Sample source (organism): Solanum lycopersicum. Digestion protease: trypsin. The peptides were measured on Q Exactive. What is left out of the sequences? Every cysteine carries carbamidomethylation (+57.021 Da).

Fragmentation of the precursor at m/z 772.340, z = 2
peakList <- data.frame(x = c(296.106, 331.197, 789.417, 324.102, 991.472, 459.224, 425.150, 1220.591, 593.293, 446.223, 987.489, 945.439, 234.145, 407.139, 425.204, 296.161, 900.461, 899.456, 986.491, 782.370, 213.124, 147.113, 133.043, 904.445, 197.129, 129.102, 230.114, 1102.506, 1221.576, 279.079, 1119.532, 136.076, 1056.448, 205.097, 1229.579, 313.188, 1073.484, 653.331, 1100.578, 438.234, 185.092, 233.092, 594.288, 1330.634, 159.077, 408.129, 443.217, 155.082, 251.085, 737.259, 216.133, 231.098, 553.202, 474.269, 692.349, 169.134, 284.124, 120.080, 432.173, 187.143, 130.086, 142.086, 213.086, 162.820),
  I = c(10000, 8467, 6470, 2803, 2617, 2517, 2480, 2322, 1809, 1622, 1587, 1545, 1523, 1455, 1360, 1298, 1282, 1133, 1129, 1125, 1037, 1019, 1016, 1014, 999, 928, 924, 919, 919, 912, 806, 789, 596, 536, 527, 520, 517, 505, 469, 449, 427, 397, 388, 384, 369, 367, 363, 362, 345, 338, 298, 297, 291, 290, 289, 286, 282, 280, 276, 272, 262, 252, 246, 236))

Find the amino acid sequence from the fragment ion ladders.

A neutral mass of 1542.665 Da follows from the precursor at m/z 772.340 with charge 2+.

With water plus a proton (19.018) as the starting point, the y ladder from the C-terminus reads:
y1 147.113: +128.095 = K
y2 234.145: +87.032 = S
y3 331.197: +97.052 = P
y4 446.223: +115.026 = D
y5 593.293: +147.070 = F
y7 789.417: +196.124 = maybe P + V; order not shown
y8 904.445: +115.028 = D
y9 991.472: +87.027 = S
y10 1119.532: +128.060 = Q
y11 1220.591: +101.059 = T
Delta (MH+ - last y): 323.08 = maybe C(+57.02) + Y; order not shown

b series, reading in from the N-terminus, initial value a proton (1.007):
b2 324.102: +323.095 = maybe C(+57.02) + Y; order not shown
b3 425.150: +101.048 = T
b4 553.202: +128.052 = Q

These singly charged ions give only part of the sequence: [323.095]TQSD[196.124]FDPSK.

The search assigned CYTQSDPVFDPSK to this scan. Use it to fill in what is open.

C(+57.02)Y weighs 323.094, for the gap of 323.095.
PV weighs 196.121, for the gap of 196.124.
Whole peptide: calculated 1542.666 Da, measured 1542.665.

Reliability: 0.99
Fragment matches: 147.11 y(1) +K, 234.15 y(2) +S, 331.20 y(3) +P, 446.22 y(4) +D, 593.29 y(5) +F, 789.42 y(7) +PV, 904.45 y(8) +D, 991.47 y(9) +S, 1119.53 y(10) +Q, 1220.59 y(11) +T, 324.10 b(2) +CY, 425.15 b(3) +T, 553.20 b(4) +Q, 129.10 y(1)-H2O, 130.09 y(1)-NH3, 216.13 y(2)-H2O, 313.19 y(3)-H2O, 1102.51 y(10)-NH3, 407.14 b(3)-H2O, 737.26 b(6)-H2O, 133.04 a(1), 296.11 a(2), 169.13 int. PV-CO, 185.09 int. PS, 197.13 int. PV, 213.09 int. DP, 230.11 int. TQ, 432.17 int. TQSD, 459.22 int. DPVF, 120.08 Imm-F, 136.08 Imm-Y
Apparently also in the isolation window: LTTGVQYESQFGSK (2+), giving 438.23 y(4), 782.37 y(7), 1073.48 y(9), 1229.58 y(11), 1330.63 y(12)